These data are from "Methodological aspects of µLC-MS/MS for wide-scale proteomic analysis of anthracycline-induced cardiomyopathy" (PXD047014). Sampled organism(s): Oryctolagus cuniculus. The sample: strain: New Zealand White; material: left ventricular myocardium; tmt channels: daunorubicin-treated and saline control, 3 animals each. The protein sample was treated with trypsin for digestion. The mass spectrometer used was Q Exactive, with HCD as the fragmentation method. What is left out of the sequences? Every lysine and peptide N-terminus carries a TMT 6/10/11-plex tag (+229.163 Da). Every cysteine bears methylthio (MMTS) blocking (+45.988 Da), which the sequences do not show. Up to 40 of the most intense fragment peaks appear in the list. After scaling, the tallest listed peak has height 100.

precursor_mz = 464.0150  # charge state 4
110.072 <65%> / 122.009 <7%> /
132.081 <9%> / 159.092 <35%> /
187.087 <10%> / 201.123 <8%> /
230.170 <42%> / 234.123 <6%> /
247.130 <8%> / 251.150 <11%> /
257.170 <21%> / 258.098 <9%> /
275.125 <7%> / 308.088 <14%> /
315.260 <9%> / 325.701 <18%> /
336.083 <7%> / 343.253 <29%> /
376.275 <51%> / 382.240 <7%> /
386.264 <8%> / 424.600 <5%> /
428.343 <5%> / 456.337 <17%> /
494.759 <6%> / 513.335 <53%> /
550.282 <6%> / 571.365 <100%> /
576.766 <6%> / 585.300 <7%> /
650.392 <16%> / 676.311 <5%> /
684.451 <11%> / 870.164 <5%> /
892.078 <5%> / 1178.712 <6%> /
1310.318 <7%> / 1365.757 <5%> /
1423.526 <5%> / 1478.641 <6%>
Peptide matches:
* LLDIACWIHHK (confidence 99%)
Chemical formula: C80[13C]8H139N19[15N]2O18S2
Error: +2.8 ppm
Matched intensity: 81%
Backbone bonds with an ion: 8 of 10
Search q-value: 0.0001
Fragment annotation:
- y1, 376.275
- y2, 513.335
- y2++, 257.170
- y3, 650.392
- y3++, 325.701
- y4++, 382.240
- y7++, 585.300
- b1, 343.253
- b2, 456.337
- b3, 571.365
- b4, 684.451
- a1, 315.260
- a2, 428.343
- internal-HH-CO, 247.130
- internal-IH, 251.150
- internal-HH, 275.125
- internal-CW-CO, 308.088
- internal-CW, 336.083
- Imm-H, 110.072
- Imm-W, 159.092
- cleaved tag, 230.170